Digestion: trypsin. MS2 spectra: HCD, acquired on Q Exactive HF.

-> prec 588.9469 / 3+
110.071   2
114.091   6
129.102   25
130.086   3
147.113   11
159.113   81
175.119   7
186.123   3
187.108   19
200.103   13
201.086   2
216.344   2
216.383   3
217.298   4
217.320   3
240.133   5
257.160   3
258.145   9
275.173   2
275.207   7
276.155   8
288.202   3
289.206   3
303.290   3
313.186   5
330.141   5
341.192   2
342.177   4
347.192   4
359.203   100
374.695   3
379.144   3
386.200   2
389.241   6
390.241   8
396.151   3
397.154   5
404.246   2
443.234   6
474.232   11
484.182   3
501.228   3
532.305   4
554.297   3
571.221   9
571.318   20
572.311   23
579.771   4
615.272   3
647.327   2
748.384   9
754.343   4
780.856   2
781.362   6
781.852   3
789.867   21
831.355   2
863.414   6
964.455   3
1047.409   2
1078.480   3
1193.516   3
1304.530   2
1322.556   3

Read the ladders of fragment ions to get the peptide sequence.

The precursor appears at m/z 588.9469 with charge 3+; its neutral mass is 1763.819 Da.

y ladder, read from the C-terminal end, beginning with water plus a proton (19.018):
y1 147.113: +128.095 = K
y2 275.207: +128.094 = K
y3 404.246: +129.039 = E
y4 532.305: +128.059 = Q
y5 647.327: +115.022 = D
y6 748.384: +101.057 = T
y7 863.414: +115.030 = D
y8 964.455: +101.041 = T
y9 1078.480: +114.025 = N
y10 1193.516: +115.036 = D
y11 1322.556: +129.040 = E
From the last y ion up to MH+: 442.27 = a gap (residues unknown)

From a start of one proton (1.007), the b ions read from the N-terminal end:
b2 187.108: +186.101 = possibly S + V (order not shown)
b3 258.145: +71.037 = A
b 572.311: +314.166 = possibly K + W (order not shown)

Given the precursor mass, the b ion at 258.145 and the y ion at 1322.556 break bonds that are 185.13 apart: possibly G + K (order not shown)

From these steps alone: <186.101>A<185.13>EDNTDTDQEKK.

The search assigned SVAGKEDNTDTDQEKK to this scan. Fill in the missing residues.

186.101 Da is SV, whose residues add up to 186.100.
185.13 Da is GK, whose residues add up to 185.116.
Whole peptide: calculated 1763.817 Da, measured 1763.819.

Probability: 0.99
Fragment matches: [(147.113, "y1+ +K"), (275.207, "y2+ +K"), (404.246, "y3+ +E"), (532.305, "y4+ +Q"), (647.327, "y5+ +D"), (748.384, "y6+ +T"), (374.695, "y6++"), (863.414, "y7+ +D"), (964.455, "y8+ +T"), (1078.480, "y9+ +N"), (1193.516, "y10+ +D"), (1322.556, "y11+ +E"), (754.343, "y13++ +GK"), (789.867, "y14++ +A"), (187.108, "b2+ +SV"), (258.145, "b3+ +A"), (572.311, "b6+ +GKE"), (129.102, "y1-H2O+"), (130.086, "y1-NH3+"), (780.856, "y14-H2O++"), (781.362, "y14-NH3++"), (240.133, "b3-H2O+"), (554.297, "b6-H2O+"), (159.113, "a2+"), (186.123, "GK internal"), (257.160, "AGK internal"), (386.200, "QEK internal"), (501.228, "DQEK internal")]